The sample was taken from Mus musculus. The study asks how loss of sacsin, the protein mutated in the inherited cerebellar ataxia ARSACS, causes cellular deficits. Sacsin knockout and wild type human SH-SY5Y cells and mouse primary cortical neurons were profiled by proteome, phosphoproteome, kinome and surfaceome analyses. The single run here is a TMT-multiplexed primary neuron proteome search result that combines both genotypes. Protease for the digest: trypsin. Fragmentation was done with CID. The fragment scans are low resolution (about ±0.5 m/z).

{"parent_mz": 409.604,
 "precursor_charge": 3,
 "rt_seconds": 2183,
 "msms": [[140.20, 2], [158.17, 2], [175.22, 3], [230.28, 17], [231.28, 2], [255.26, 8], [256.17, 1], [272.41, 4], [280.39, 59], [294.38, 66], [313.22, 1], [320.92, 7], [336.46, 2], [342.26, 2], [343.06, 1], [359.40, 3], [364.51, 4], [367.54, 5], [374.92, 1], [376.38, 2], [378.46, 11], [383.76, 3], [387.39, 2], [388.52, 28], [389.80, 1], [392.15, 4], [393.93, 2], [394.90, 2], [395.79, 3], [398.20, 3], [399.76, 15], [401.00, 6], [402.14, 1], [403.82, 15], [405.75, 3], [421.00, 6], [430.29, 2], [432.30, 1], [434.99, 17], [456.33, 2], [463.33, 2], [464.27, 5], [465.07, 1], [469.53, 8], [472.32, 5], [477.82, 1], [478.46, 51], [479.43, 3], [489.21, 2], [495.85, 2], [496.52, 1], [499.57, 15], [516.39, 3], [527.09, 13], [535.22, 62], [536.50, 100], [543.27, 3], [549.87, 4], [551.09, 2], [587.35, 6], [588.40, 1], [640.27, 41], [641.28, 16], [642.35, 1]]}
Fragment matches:
- 472.32: y4
- 543.27: y5 +A
- 640.27: y6 +P
- 587.35: b1 +[+229.1629]-K[+229.1629]
- 294.38: b1++
- 378.46: b3++ +PA
- 434.99: b4++ +L
- 478.46: b5++ +S
- 527.09: b6++ +P
- 403.82: p-H2O+++
- 588.40: b1 isotope
- 641.28: y6 isotope
Proposed sequence: [+229.1629]-K[+229.1629]PALSPR (confidence 0.99)
Modified residues: a TMT 6/10/11-plex tag on the N-terminus and a TMT 6/10/11-plex tag on K1
Bonds covered: 6 of 6
Source protein: Capping protein-inhibiting regulator of actin dynamics (Cracd, Q5PR69)
Residues: 972-978
Species: Mus musculus
Observed mass: 1225.790 Da